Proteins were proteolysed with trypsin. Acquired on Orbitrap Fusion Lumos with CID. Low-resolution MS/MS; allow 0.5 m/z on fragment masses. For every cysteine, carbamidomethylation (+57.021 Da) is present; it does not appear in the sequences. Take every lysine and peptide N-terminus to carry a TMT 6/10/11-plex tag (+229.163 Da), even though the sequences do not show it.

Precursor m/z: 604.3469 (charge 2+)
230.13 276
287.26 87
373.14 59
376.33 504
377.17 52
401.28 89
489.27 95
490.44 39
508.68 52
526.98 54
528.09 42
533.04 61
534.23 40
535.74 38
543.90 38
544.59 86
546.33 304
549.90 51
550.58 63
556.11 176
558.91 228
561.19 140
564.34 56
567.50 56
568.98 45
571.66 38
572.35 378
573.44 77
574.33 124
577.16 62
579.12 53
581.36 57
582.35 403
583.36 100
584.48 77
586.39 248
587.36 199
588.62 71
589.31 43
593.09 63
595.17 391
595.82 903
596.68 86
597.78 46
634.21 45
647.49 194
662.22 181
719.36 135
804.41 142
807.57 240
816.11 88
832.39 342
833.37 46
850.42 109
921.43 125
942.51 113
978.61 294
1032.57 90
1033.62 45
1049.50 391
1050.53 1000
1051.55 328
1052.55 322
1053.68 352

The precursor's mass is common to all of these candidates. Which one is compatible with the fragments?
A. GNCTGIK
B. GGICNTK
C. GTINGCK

Selected: A, GNCTGIK. Series b and y, matched ions: 12 for A, 4 for B and 5 for C.

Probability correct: 0.99
Interpreted peaks:
| m/z | ion |
|---|---|
| 287.26 | b1 |
| 373.14 | a2 |
| 376.33 | y1 |
| 377.17 | y1 M+1 |
| 401.28 | b2 |
| 489.27 | y2 |
| 490.44 | y2 M+1 |
| 546.33 | y3 |
| 561.19 | b3 |
| 595.17 | parent-18^2 |
| 634.21 | a4 |
| 647.49 | y4 |
| 662.22 | b4 |
| 719.36 | b5 |
| 804.41 | a6 |
| 807.57 | y5 |
| 832.39 | b6 |
| 833.37 | b6 M+1 |
| 921.43 | y6 |